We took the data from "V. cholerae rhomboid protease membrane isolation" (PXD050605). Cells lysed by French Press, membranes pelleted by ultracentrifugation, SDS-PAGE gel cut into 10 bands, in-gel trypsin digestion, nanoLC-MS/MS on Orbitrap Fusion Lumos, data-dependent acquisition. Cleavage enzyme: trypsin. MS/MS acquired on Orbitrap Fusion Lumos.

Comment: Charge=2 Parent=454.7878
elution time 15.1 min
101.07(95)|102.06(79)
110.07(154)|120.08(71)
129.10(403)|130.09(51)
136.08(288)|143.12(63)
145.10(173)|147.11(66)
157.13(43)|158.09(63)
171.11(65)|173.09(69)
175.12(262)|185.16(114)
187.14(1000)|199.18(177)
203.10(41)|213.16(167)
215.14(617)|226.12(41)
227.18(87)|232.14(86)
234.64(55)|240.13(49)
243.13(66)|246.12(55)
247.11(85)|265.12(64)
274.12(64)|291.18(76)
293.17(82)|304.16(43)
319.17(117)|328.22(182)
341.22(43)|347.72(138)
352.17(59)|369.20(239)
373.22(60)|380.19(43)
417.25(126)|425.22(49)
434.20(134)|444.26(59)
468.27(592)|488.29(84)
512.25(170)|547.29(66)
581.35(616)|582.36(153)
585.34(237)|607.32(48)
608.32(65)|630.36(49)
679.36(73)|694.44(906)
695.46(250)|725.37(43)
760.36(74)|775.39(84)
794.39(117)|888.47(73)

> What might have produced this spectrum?
1. TLLIVHGR - 99%

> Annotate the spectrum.
y1 = 175.12; y2 = 232.14; y3 = 369.20; y4 = 468.27; y4++ = 234.64; y5 = 581.35; y5++ = 291.18; y6 = 694.44; y6++ = 347.72; b2 = 215.14; b3 = 328.22; y1-NH3 = 158.09; y3-NH3 = 352.17; a2 = 187.14; internal IV-CO = 185.16; internal LL-CO = 199.18; internal IV = 213.16; internal LL = 227.18; imm(H) = 110.07

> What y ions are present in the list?
y1, y2, y3, y4, y5 and y6.

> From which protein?
Smr domain-containing protein (VC_2222, Q9KPZ0), residues 122 to 129.